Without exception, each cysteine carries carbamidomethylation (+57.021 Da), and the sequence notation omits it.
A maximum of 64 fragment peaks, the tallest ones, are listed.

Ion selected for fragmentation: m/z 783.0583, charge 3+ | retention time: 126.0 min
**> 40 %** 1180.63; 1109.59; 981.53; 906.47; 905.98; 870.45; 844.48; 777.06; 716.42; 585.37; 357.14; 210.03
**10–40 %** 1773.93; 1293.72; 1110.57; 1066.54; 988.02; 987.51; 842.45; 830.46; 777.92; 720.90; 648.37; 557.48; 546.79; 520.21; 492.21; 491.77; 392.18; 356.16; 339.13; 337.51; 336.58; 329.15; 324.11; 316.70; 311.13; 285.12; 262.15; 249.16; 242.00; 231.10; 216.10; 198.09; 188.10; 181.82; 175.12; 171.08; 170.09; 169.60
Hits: {"QSSAYAGQNFIAQHQMPLLSR": "confident"}
Theoretical neutral mass: 2346.1539 Da; Error: -0.4 ppm; Matched intensity: 64%; Bond coverage: 15 of 20; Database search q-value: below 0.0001; Residues whose order the peaks leave open: Q1-S2, S3-A4, G7-Q8, P17-L19
Matched peaks: y_1 at 175.12 | y_2 at 262.15 | y_5 at 585.37 | y_6 at 716.42 | y_7 at 844.48 | y_8 at 981.53 | y_9 at 1109.59 | y_10 at 1180.63 | y_11 at 1293.72 | y_12 2+ at 720.90 | y_13 2+ at 777.92 | y_15 2+ at 870.45 | y_16 2+ at 905.98 | y_17 2+ at 987.51 | y_19 2+ at 1066.54 | b_2 at 216.10 | y_9-NH3 2+ at 546.79 | b_2-H2O at 198.09 | b_3-H2O at 285.12 | b_4-H2O at 356.16 | b_4-NH3 at 357.14 | b_5-NH3 at 520.21 | a_2 at 188.10 | precursor-H2O 3+ at 777.06

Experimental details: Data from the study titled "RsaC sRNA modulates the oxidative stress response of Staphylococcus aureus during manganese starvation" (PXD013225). Origin (species): Staphylococcus aureus. Experimental condition: material: cytoplasmic proteins; method: label-free nanoLC-MS/MS. Protease used: trypsin.